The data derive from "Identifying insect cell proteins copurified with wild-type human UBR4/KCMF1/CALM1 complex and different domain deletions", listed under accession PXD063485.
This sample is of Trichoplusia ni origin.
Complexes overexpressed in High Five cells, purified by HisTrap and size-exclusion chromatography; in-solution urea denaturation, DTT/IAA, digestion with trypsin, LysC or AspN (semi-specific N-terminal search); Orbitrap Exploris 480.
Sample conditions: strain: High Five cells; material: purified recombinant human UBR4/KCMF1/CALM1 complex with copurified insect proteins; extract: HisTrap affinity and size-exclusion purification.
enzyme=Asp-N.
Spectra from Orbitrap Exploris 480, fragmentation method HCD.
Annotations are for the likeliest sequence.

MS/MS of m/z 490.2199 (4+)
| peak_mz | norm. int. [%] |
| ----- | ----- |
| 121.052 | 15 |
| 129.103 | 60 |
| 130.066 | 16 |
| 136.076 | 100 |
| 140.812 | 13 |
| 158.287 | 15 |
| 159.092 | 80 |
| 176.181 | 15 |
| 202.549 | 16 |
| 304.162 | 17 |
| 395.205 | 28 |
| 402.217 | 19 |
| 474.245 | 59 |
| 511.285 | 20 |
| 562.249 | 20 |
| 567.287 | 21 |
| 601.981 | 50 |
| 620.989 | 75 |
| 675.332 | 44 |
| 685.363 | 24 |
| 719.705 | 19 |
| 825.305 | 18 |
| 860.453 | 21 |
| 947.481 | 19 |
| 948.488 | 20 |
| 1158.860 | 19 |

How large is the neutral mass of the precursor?
The neutral mass is 1956.850 Da, from (m/z − 1.00728) × 4.

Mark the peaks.
136.076 (immonium Y); 159.092 (immonium W); 304.162 (y2); 402.217 (y6++); 474.245 (y8++); 562.249 (y4); 567.287 (y9++); 675.332 (y5); 825.305 (b6); 860.453 (y7); 947.481 (y8); 948.488 (y8 iso1)

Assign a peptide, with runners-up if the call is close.
DKC(cam)EEYWSGKLEEER - high, 98%

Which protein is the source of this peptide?
Blastoderm-specific protein 25D-like (LOC113497205, A0A7E5VVY2), residues 692 to 706.

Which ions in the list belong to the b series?
b6.

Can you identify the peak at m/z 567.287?
The peak at m/z 567.287 is assigned to y9++, which represents the last 9 residues (WSGKLEEER), charge 2+.

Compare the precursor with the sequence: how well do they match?
The deviation from the calculated m/z of 490.2204 is -0.9 ppm.